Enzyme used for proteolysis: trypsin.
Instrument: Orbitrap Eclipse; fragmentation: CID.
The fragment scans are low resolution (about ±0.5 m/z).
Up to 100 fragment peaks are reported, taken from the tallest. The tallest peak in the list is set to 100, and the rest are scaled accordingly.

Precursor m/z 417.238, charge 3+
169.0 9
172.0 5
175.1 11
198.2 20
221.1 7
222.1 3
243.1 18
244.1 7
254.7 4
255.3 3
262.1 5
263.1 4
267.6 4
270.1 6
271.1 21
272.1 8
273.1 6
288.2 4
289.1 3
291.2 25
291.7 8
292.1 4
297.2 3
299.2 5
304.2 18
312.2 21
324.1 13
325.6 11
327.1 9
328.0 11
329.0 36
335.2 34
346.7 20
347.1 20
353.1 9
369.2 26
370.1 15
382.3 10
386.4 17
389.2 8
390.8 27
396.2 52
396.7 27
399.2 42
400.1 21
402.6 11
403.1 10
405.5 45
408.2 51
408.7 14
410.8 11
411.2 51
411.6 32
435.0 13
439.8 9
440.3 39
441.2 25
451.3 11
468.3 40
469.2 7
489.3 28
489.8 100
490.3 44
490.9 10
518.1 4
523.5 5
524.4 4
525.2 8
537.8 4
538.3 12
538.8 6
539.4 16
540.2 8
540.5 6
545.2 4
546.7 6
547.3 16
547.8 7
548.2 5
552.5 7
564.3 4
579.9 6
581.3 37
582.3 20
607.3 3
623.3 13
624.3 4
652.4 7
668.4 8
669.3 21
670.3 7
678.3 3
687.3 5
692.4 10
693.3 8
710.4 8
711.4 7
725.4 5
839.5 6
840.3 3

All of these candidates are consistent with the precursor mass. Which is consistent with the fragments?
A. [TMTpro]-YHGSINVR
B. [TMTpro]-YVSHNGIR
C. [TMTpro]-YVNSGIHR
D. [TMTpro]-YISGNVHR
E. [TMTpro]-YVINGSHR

[TMTpro]-YISGNVHR (D).

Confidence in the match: very strong, 99%
Fragment ions: 175.1: y1; 312.2: y2; 411.2: y3; 525.2: y4; 291.7: y5++; 669.3: y6; 335.2: y6++; 468.3: b1; 581.3: b2; 668.4: b3; 725.4: b4; 839.5: b5; 538.3: b7++; 440.3: a1; 469.2: b1 iso1; 670.3: y6 iso1